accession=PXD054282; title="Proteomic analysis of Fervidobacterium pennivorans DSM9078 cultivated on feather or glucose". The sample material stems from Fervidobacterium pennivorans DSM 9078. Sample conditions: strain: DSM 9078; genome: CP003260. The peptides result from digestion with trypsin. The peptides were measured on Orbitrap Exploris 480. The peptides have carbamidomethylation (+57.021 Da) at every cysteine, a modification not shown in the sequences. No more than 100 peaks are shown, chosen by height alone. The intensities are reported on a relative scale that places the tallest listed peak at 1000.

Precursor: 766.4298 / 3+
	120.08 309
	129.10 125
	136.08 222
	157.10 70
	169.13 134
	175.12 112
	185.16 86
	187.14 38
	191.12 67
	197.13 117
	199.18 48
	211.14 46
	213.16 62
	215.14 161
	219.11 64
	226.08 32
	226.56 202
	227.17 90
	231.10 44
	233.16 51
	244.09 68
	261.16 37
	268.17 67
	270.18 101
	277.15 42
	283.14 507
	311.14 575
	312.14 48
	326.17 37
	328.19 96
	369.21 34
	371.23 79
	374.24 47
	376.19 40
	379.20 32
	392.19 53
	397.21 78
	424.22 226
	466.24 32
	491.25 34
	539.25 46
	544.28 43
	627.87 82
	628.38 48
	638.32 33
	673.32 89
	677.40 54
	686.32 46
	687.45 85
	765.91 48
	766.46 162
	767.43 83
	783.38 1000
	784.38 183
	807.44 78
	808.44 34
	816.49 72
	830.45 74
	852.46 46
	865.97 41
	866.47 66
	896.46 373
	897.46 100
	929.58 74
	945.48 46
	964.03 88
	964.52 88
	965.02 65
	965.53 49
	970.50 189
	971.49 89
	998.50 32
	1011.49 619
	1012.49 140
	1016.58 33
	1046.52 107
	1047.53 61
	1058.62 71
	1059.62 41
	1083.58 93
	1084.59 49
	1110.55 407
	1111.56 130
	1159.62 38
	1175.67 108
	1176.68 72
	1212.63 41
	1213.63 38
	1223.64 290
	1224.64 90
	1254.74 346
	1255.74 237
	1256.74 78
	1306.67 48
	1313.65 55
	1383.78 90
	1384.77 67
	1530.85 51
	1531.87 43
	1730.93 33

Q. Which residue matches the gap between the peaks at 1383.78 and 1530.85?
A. Observed difference: 147.07. Matching residue: phenylalanine (F). Residue mass: 147.07.

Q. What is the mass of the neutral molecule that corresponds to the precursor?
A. Neutral mass: 2296.268 Da; formula: (m/z − 1.00728) × 3.

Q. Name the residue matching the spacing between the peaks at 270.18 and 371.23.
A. For a gap of 101.05, the match is threonine (T), with residue mass 101.05.

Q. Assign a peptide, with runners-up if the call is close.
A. GVITPVAEFEPVELEGTIIKR
How sure: 99%

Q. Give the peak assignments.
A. 175.12 y1, 687.45 y6, 816.49 y7, 929.58 y8, 1058.62 y9, 1254.74 y11, 627.87 y11^2, 1383.78 y12, 1530.85 y13, 830.45 y14^2, 1730.93 y15, 865.97 y15^2, 964.03 y17^2, 157.10 b2, 270.18 b3, 371.23 b4, 129.10 a2, 120.08 immonium F, 866.47 y15^2 iso1, 964.52 y17^2 iso1, 965.02 y17^2 iso2, 1059.62 y9 iso1, 1255.74 y11 iso1, 1256.74 y11 iso2